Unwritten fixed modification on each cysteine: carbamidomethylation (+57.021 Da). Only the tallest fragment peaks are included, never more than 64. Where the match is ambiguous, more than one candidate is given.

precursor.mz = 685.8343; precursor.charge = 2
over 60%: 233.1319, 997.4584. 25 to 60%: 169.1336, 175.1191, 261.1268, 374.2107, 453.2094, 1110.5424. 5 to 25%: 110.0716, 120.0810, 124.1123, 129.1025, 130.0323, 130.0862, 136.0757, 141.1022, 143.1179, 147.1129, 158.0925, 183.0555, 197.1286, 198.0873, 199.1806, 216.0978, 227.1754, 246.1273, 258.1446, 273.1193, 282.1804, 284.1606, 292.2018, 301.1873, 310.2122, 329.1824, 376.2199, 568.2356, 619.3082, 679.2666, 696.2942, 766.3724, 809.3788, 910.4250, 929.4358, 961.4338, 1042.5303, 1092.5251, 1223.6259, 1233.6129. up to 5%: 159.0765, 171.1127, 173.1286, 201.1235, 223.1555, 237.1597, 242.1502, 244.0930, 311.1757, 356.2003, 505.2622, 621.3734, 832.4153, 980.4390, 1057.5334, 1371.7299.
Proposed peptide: M(+15.99)LLSTLQDYDR
Confidence: 99%
Other contenders: -
Chemical formula: C58H95N15O21S
Calculated mass: 1369.6548 Da
Precursor mass error: -0.5 ppm
Explained intensity: 66%
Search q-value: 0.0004
Precursor neutral mass: 1369.654 Da
Order taken from the database: Y9-D10
Labelled peaks:
- a2, 233.1319
- y8, 997.4584
- b2, 261.1268
- y1, 175.1191
- y9, 1110.5424
- b3, 374.2107
- y3, 453.2094
- b3-CH4SO, 310.2122
- y7, 910.4250
- imm Y, 136.0757
- b2-CH4SO, 197.1286
- y6, 809.3788
- y5, 696.2942
- y4, 568.2356
- int. QD-CO, 216.0978
- int. LL-CO, 199.1806
- y9-H2O, 1092.5251
- y2-NH3, 273.1193
- y10, 1223.6259
- y5-NH3, 679.2666
- y1-NH3, 158.0925
- int. LL, 227.1754
- int. LS, 201.1235
- int. LQ, 242.1502
- int. QD, 244.0930
- y8-NH3, 980.4390
- int. LS-CO, 173.1286
- b3-H2O, 356.2003

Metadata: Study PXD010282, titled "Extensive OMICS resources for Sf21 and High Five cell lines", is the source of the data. The study's record names Spodoptera frugiperda and Trichoplusia ni. Sample details: strain: Sf21; material: cells; extract: tryptic peptides, high pH reversed-phase prefractionated; method: MaxQuant Andromeda peak list, HCD FTMS. Enzyme used for proteolysis: trypsin. Processing: isotope clusters collapsed and converted to charge 1; other peaks left as measured.